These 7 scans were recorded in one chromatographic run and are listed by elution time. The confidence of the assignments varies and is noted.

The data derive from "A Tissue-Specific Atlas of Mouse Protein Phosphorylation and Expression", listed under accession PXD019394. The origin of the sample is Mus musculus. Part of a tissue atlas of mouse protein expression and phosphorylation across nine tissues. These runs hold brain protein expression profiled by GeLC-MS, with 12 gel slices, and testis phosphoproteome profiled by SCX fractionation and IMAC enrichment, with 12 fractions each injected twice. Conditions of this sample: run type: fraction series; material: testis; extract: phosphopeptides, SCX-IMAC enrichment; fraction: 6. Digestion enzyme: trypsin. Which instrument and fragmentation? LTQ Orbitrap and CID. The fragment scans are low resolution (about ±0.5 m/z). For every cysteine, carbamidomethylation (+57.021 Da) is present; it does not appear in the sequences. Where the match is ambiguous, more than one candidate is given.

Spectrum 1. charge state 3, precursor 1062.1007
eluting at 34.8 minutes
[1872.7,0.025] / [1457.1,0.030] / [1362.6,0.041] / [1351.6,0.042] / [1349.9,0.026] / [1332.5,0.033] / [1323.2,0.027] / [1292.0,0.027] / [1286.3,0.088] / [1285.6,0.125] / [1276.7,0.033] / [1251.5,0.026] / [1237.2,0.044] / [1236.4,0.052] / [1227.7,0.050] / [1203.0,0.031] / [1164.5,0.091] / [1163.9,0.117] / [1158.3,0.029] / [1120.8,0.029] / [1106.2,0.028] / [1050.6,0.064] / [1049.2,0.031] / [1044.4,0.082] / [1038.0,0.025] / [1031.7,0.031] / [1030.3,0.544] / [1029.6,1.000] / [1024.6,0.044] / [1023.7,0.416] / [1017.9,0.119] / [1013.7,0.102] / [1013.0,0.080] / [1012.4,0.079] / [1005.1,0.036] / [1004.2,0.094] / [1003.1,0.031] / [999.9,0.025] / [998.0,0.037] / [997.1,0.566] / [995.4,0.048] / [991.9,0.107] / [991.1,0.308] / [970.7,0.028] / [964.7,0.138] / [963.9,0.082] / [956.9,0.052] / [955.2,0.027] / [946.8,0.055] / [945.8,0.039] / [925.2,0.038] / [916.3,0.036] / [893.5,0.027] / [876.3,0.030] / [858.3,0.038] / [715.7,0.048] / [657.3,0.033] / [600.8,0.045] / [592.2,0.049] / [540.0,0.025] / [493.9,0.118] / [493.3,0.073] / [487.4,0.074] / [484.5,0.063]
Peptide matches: unknown

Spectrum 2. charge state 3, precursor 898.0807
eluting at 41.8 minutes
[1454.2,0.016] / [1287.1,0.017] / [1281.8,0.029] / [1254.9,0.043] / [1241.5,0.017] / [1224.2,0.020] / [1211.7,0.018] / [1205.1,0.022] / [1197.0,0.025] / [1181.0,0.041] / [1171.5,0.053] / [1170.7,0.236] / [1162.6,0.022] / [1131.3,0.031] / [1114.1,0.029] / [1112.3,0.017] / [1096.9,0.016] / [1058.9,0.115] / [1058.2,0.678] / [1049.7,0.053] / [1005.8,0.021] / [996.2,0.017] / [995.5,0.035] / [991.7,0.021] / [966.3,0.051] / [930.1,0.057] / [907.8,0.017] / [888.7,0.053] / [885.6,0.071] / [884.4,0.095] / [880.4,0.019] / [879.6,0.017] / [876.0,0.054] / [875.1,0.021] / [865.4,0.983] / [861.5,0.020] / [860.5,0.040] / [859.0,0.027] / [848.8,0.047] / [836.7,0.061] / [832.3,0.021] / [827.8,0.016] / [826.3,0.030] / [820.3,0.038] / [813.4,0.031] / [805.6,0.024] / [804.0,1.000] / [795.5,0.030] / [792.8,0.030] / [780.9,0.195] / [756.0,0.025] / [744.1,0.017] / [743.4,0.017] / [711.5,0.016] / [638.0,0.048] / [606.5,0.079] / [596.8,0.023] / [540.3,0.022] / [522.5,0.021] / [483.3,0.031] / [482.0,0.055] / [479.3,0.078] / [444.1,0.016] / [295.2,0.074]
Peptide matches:
1. LAS[+79.9663]PQPSYAADANDSKAEYSDVLAK selected as M+1 (confidence 0.99)
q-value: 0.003
Peak labels: 479.3 = b5-H3PO4, 756.0 = y14 2+, 780.9 = y22 3+, 795.5 = y7, 804.0 = y23-H3PO4 3+, 813.4 = y15 2+, 826.3 = b8-H3PO4, 865.4 = parent-H3PO4 3+, 884.4 = b17 2+ or y17 2+, 1058.2 = y20 2+, 1170.7 = y22 2+, 1181.0 = b22 2+, 1205.1 = y23-H3PO4 2+, 1224.2 = b24-H3PO4 2+

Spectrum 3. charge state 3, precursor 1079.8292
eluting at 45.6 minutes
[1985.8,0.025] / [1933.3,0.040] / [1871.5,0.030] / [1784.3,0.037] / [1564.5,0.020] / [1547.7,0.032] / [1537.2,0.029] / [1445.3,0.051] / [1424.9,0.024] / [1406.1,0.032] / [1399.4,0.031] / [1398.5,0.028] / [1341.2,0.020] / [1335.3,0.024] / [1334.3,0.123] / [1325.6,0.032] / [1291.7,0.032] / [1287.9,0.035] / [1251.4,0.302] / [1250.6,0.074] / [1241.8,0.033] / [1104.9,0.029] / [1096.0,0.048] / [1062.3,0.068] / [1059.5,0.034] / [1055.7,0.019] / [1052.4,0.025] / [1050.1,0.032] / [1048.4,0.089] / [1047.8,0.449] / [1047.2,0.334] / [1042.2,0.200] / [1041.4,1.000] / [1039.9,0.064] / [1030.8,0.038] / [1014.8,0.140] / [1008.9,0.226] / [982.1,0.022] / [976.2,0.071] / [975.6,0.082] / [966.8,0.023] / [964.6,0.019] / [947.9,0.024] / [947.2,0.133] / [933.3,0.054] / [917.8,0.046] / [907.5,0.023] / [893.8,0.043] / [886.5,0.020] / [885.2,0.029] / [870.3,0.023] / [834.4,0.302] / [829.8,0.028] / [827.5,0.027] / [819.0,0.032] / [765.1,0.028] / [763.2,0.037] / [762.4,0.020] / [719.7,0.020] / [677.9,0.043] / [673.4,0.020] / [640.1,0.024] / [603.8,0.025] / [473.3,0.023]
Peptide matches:
1. CLS[+79.9663]ES[+79.9663]PPVQEGPAAQATFEPSKPLSIAHK selected as M+1 (confidence 0.95)
2. CLS[+79.9663]ES[+79.9663]PPVQ[+0.9840]EGPAAQATFEPSKPLSIAHK (confidence 0.05)
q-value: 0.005
Peak labels (best match): 834.4 = b6, 947.2 = y18 2+, 975.6 = y19 2+, 1047.2 = parent-H3PO4 3+, 1334.3 = y25 2+

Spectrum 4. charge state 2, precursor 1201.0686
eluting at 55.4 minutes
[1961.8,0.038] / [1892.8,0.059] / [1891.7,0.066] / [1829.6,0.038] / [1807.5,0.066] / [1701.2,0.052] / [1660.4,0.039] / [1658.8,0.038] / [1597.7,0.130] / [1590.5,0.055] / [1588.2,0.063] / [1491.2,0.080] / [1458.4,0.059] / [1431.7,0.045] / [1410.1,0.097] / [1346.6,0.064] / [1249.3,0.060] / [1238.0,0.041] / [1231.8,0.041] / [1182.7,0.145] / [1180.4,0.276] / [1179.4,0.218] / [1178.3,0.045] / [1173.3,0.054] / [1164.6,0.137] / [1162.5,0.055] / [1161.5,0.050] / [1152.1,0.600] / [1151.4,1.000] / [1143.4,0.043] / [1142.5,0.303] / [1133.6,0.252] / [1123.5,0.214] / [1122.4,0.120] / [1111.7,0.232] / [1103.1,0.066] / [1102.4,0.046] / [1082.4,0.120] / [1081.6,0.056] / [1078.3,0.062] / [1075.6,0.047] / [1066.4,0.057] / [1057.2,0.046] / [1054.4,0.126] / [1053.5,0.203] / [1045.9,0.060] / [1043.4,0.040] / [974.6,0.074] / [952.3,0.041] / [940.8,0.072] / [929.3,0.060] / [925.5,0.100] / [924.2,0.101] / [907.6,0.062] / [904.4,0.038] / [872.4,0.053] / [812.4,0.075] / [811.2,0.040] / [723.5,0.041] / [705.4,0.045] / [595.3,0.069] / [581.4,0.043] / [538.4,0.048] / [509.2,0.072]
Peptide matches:
1. THLLQ[+0.9840]FALES[+79.9663]PPIS[+79.9663]PVSSTSK selected as M+1 (confidence 0.85)
2. another sequence or form (confidence 0.15)
Peak labels: 509.2 = y5, 705.4 = y7, 723.5 = b6-H2O, 812.4 = b7, 872.4 = y8, 925.5 = b8, 1082.4 = y10, 1123.5 = b10-H3PO4, 1151.4 = parent-H3PO4 2+, 1161.5 = y11-H2O, 1162.5 = y11-NH3, 1179.4 = y11, 1346.6 = y12, 1458.4 = y13-NH3, 1597.7 = b14-H3PO4, 1891.7 = b16, 1892.8 = b16 M+1, 1961.8 = b17-NH3

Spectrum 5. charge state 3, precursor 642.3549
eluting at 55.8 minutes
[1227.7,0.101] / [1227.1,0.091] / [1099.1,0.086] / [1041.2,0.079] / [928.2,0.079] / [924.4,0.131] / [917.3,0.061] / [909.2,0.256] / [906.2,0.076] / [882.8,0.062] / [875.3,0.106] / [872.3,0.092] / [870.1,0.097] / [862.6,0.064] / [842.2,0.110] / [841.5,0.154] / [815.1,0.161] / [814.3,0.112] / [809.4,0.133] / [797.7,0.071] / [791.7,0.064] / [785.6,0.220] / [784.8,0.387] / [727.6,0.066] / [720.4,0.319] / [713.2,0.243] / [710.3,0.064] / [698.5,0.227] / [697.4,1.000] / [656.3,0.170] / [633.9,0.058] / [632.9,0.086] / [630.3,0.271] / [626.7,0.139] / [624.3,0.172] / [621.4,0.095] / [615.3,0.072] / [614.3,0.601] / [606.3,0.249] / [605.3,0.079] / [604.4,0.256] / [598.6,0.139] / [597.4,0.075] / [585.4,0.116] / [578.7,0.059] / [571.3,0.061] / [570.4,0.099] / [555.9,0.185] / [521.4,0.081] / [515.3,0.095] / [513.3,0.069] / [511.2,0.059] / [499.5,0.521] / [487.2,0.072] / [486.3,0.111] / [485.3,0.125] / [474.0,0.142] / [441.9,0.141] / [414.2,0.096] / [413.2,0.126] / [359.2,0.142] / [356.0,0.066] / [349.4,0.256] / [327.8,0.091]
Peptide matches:
1. [+43.0058]-AELEEVTLDGKPLQALR (confidence 0.85)
2. another sequence or form (confidence 0.15)
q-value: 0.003
Peak labels: 349.4 = y6 2+, 359.2 = y3, 413.2 = y7 2+, 441.9 = y8 2+, 499.5 = y9 2+, 513.3 = b9-H2O 2+, 555.9 = y10 2+, 604.4 = y16 3+, 656.3 = y12 2+, 697.4 = y6, 698.5 = y6 M+1, 720.4 = y13 2+ or b13 2+, 784.8 = y14 2+, 815.1 = b7, 841.5 = y15 2+, 906.2 = y16 2+

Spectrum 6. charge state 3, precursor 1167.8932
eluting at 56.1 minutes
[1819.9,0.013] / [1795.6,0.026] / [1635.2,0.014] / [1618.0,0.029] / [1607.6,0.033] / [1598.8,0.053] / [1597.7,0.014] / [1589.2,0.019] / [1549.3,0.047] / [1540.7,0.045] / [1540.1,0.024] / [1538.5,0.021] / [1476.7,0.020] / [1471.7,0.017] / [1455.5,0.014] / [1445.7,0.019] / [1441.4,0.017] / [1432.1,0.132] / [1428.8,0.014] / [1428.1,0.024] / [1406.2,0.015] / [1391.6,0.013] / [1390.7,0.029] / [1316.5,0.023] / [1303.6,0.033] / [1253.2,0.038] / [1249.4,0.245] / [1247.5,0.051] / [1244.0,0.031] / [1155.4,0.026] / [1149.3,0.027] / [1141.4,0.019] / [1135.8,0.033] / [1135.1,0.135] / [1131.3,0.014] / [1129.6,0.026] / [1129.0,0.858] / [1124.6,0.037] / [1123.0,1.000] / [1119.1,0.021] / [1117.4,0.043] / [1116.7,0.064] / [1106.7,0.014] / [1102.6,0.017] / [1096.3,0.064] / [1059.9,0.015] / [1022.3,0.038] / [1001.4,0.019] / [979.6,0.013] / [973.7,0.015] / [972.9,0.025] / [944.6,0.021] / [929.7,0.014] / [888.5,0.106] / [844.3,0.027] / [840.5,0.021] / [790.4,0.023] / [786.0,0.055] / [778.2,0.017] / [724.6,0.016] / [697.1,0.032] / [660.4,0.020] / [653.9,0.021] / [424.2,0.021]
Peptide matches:
1. EVSSRPST[+79.9663]PGLS[+79.9663]VVSGISATSEDIPNKIEDLR selected as M+1 (confidence 0.15)
2. EVSSRPS[+79.9663]T[+79.9663]PGLSVVSGISATSEDIPNKIEDLR selected as M+1 (confidence 0.10)
3. EVSSRPS[+79.9663]TPGLS[+79.9663]VVSGISATSEDIPNKIEDLR selected as M+1 (confidence 0.10)
4. EVS[+79.9663]SRPST[+79.9663]PGLSVVSGISATSEDIPNKIEDLR selected as M+1 (confidence 0.10)
5. another sequence or form (confidence 0.55)
Peak labels (best match): 972.9 = y18 2+, 1096.3 = b22-H3PO4 2+, 1124.6 = y31 3+, 1135.1 = parent-H3PO4 3+, 1155.4 = y21 2+, 1607.6 = b30 2+

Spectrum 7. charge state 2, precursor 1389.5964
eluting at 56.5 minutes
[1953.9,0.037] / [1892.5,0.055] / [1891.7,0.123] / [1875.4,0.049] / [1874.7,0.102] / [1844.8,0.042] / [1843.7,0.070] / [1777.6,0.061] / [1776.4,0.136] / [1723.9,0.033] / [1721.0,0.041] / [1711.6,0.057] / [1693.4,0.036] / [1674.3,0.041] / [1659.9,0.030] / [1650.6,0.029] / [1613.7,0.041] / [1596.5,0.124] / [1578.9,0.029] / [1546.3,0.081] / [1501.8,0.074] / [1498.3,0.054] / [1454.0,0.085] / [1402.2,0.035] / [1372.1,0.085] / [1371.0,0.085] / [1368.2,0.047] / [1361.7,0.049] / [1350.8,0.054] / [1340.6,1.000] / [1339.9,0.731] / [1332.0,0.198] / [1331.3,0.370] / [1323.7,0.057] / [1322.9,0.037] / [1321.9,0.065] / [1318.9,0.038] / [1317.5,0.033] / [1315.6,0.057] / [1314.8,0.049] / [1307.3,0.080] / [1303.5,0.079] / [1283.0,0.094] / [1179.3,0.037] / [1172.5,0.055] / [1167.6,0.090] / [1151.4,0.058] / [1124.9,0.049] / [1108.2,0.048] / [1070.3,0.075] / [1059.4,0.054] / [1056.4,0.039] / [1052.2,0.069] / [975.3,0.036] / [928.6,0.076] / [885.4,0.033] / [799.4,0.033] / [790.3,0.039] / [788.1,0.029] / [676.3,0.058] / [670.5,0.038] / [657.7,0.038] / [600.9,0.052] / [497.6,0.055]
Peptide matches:
1. DGYLLLLDYDS[+79.9663]DEEEEQAHSEVK selected as M+1 (confidence 0.95)
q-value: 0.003
Peak labels: 670.5 = y6, 885.4 = b8-H2O, 1056.4 = y9, 1167.6 = y10-H2O, 1172.5 = y20-H3PO4 2+, 1283.0 = y22-H3PO4 2+, 1307.3 = b22-H2O 2+, 1314.8 = y11, 1331.3 = y22 2+, 1340.6 = parent-H3PO4 2+, 1596.5 = y13, 1613.7 = y14-H3PO4, 1711.6 = y14, 1776.4 = y15-H3PO4, 1777.6 = y15-H3PO4 M+1, 1874.7 = y15, 1891.7 = y16-H3PO4, 1892.5 = y16-H3PO4 M+1